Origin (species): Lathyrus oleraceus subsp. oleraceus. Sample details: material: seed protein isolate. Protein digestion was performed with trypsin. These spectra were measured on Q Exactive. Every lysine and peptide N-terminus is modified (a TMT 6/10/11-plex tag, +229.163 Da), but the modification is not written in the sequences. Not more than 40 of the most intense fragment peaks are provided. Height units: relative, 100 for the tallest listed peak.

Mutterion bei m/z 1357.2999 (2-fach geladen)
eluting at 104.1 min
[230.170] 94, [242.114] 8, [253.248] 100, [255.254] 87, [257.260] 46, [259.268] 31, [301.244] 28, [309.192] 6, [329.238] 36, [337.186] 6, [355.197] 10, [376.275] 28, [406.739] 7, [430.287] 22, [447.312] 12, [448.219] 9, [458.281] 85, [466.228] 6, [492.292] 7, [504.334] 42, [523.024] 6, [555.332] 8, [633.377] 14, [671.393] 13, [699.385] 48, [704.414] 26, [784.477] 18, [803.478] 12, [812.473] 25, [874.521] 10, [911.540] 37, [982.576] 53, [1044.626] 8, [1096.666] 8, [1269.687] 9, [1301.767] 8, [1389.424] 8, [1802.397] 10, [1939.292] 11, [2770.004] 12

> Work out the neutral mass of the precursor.
2712.585 Da, obtained as 2 × (m/z − 1.00728).

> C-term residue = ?
Lysine [K].

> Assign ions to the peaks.
- y1 +K, 376.28
- y2 +A, 447.31
- y3 +G, 504.33
- y4 +E, 633.38
- y5 +A, 704.41
- y6 +V, 803.48
- y7 +A, 874.52
- y9 +GL, 1044.63
- y12 +GTV, 1301.77
- b1 +V, 329.24
- b2 +E, 458.28
- b3 +P, 555.33
- b5 +GS, 699.39
- b6 +I, 812.47
- b7 +V, 911.54
- b8 +A, 982.58
- a1, 301.24
- a2, 430.29
- a5, 671.39
- a6, 784.48
- int(PGS), 242.11
- int(PGSI), 355.20
- whole tag, 230.17

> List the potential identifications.
VEPGSIVAIFGLGTVGLAVAEGAK (firm, 99%)